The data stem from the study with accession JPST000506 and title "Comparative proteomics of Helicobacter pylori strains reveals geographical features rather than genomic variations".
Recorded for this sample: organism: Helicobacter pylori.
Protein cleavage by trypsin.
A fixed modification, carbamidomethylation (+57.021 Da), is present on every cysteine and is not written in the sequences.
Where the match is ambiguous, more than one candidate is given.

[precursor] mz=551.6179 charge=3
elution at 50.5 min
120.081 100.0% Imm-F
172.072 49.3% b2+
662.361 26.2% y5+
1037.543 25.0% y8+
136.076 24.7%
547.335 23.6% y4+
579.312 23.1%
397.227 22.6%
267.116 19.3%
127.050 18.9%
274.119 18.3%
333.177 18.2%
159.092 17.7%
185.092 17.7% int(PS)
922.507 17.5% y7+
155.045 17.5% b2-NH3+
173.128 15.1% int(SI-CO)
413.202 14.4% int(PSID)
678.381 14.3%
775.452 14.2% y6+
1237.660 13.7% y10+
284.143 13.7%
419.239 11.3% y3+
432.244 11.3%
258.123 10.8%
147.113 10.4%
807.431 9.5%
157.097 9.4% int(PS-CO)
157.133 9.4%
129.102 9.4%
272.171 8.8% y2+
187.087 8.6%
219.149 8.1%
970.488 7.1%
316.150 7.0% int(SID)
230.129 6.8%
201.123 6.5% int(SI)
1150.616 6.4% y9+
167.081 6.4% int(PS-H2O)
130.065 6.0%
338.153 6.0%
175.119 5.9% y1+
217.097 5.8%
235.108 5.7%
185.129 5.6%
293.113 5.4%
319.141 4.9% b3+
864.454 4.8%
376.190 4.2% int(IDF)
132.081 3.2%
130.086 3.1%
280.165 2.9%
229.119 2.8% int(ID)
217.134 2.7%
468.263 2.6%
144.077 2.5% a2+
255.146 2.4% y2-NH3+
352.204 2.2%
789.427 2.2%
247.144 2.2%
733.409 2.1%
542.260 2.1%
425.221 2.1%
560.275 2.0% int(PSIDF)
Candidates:
1. GNFPSIDFIDKFPR [high, 99%]
Mods: none | Chemical formula: C78H113N19O21 | Precursor mass error: -2.4 ppm | Measured neutral mass: 1651.832 Da | Order not fixed by the main ion series: G1-N2